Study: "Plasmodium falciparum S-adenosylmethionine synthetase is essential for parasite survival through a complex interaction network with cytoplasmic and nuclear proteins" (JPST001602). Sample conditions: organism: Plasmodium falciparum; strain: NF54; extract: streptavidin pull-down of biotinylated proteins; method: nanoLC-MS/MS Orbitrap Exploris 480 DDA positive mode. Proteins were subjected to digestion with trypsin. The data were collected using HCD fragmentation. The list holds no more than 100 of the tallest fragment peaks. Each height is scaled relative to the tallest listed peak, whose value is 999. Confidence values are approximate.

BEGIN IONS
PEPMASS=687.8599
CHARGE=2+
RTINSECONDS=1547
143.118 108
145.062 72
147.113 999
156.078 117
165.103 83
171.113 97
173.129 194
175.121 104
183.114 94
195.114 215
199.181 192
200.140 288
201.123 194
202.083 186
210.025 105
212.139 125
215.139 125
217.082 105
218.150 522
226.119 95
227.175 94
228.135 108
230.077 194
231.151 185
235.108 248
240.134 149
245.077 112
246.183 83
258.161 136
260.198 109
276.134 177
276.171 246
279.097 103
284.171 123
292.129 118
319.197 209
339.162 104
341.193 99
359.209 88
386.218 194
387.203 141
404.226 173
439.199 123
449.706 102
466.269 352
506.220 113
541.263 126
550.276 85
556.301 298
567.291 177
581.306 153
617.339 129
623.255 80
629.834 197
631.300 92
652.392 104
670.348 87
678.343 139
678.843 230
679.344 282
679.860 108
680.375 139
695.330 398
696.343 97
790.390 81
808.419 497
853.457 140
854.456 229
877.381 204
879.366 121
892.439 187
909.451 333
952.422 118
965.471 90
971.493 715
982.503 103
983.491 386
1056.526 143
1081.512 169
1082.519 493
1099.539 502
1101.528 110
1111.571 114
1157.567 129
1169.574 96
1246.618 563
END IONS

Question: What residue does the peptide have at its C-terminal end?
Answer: Lysine, written K.

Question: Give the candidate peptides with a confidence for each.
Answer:
1. KFQYINDFTAK | 99%

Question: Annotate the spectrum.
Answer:
- y1, 147.113
- y2, 218.150
- y3, 319.197
- y4, 466.269
- y6, 695.330
- y7, 808.419
- y8, 971.493
- y9, 1099.539
- y9^2, 550.276
- y10, 1246.618
- b2, 276.171
- b3, 404.226
- b4, 567.291
- b5, 680.375
- b7, 909.451
- b8, 1056.526
- b9, 1157.567
- y2-H2O, 200.140
- y2-NH3, 201.123
- y6-H2O^2, 339.162
- y9-H2O, 1081.512
- y9-NH3, 1082.519
- y9-H2O^2, 541.263
- b2-H2O, 258.161
- b3-H2O, 386.218
- b3-NH3, 387.203
- prec-H2O^2, 678.843
- prec-NH3^2, 679.344
- internal ND-CO, 202.083
- internal IN, 228.135
- internal ND, 230.077
- internal FQ, 276.134
- internal QY, 292.129
- internal FQY, 439.199

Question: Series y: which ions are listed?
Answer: y1, y2, y3, y4, y6, y7, y8, y9 and y10.

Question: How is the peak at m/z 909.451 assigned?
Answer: At m/z 909.451: b7, corresponding to the first 7 residues (KFQYIND), charge 1+.